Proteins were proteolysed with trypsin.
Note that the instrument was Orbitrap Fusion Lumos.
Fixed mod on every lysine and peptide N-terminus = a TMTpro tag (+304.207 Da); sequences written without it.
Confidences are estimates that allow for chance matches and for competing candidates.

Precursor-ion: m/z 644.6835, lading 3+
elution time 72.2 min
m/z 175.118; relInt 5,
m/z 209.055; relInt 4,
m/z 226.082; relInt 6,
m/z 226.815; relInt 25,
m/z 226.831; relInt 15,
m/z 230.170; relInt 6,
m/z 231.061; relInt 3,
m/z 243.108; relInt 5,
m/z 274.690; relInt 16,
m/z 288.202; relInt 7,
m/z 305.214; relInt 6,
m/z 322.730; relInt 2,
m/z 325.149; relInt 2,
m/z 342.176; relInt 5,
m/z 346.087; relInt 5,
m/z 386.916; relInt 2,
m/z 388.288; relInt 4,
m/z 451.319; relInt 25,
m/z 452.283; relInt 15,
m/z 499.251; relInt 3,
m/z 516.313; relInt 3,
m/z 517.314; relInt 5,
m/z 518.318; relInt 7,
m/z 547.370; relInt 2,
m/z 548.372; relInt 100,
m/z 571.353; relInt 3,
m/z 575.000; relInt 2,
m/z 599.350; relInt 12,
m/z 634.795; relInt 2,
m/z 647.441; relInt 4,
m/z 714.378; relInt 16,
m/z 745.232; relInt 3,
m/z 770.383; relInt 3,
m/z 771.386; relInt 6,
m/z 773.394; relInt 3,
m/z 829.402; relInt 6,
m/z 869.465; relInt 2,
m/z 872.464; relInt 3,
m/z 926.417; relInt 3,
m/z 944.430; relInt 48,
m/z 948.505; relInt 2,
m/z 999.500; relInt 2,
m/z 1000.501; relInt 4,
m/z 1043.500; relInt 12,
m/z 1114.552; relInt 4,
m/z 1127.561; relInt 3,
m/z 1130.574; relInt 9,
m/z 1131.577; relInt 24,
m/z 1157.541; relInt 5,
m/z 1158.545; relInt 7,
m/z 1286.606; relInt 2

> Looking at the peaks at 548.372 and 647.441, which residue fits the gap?
Gap 99.069: valine (V), residue mass 99.068.

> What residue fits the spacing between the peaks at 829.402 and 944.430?
Peak-to-peak difference 115.028; matches aspartate (D), residue mass 115.027.

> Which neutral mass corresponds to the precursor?
1931.029 Da, from (m/z − 1.00728) × 3.

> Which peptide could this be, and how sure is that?
1) FFDN[+0.9840]DVNQVPK (high, 99%)

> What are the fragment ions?
231.061 -> internal DN[+0.9840]; 243.108 -> internal NQ; 274.690 -> y2^2; 305.214 -> cleaved tag; 342.176 -> internal VNQ; 346.087 -> internal DN[+0.9840]D; 451.319 -> y1; 452.283 -> b1; 548.372 -> y2; 571.353 -> a2; 599.350 -> b2; 647.441 -> y3; 714.378 -> b3; 829.402 -> b4; 926.417 -> b5-18; 944.430 -> b5; 1043.500 -> b6; 1157.541 -> b7; 1158.545 -> b7 13C